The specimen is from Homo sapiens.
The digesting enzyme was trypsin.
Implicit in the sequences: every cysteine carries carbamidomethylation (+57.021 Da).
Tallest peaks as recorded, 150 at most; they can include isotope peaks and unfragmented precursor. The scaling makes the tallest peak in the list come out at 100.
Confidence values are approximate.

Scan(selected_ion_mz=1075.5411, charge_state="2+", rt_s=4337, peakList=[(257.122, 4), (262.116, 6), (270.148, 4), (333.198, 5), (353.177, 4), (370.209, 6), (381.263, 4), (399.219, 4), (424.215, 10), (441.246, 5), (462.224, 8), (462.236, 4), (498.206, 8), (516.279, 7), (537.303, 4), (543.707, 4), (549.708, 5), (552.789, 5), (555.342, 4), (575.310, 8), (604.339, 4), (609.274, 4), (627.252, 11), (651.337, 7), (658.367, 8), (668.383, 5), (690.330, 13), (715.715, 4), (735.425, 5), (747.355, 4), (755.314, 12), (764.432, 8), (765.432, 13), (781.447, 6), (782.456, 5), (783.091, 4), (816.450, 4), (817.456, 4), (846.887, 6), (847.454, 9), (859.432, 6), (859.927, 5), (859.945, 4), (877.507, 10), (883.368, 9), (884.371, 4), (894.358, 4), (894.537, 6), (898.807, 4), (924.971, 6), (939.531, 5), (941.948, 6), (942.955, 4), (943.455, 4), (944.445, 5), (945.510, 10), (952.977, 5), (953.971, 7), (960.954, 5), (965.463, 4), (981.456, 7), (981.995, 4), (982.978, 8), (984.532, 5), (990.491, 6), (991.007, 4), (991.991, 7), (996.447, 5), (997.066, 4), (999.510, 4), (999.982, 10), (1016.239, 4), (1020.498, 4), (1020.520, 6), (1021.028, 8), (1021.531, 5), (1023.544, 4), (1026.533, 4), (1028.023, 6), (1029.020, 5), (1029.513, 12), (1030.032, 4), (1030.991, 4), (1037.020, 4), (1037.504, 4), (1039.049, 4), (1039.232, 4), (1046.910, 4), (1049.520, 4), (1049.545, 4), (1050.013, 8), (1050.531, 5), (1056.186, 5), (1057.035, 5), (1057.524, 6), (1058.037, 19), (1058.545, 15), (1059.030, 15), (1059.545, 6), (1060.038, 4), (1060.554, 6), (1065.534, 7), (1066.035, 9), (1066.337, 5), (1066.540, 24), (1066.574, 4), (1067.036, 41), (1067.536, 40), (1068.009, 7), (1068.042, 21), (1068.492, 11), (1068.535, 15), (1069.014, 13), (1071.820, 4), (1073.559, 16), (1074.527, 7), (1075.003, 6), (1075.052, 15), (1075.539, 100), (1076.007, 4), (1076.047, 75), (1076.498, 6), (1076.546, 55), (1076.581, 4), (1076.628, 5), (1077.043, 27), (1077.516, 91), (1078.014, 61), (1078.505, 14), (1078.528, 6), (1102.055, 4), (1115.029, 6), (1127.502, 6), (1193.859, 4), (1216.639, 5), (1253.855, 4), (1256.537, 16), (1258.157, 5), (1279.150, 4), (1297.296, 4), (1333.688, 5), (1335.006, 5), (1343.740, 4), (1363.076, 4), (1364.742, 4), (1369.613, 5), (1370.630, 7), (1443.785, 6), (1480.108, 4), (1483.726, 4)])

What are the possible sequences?
QQLALNLLEMIQQECYR [99%]

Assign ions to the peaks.
ion	m/z
y3	498.206
y4	627.252
y5	755.314
y6	883.368
y7	996.447
y8	1127.502
y9	1256.537
y10	1369.613
b2	257.122
b3	370.209
b4	441.246
b6	668.383
b7	781.447
b8	894.537
b3-NH3	353.177
b4-NH3	424.215
b5-NH3	537.303
b6-NH3	651.337
b7-NH3	764.432
b8-NH3	877.507
precursor-H2O²⁺	1066.540
precursor-NH3²⁺	1067.036
precursor²⁺	1075.539
b7 13C	782.456
y6 13C	884.371
precursor-NH3²⁺ 13C	1067.536
precursor-NH3²⁺ 13C2	1068.042
precursor-NH3²⁺ 13C3	1068.535
precursor²⁺ 13C	1076.047
precursor²⁺ 13C2	1076.546
precursor²⁺ 13C3	1077.043

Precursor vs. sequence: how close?
The expected m/z is 1075.5403, making the error +0.8 ppm.

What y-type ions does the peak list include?
y3, y4, y5, y6, y7, y8, y9 and y10.